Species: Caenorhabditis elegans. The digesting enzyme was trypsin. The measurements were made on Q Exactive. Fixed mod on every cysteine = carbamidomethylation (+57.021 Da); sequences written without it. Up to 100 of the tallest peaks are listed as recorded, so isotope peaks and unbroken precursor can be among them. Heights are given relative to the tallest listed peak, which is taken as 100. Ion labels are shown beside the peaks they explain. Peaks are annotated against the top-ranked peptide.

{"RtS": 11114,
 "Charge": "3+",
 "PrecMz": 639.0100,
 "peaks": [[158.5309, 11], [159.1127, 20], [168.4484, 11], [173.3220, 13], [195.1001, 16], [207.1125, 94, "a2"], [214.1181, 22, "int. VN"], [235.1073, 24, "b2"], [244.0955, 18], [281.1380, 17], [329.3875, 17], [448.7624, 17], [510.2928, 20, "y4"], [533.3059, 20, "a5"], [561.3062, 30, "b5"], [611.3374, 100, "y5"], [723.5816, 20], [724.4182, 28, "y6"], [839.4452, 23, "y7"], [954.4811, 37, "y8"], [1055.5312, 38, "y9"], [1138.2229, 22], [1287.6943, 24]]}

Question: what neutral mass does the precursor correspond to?
1914.008 Da, i.e. (m/z − 1.00728) × 3.

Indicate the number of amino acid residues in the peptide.
17 residues long.

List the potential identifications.
SFVNLLSVTDDITSLYK
Match probability: 99%
Lower-ranked matches: none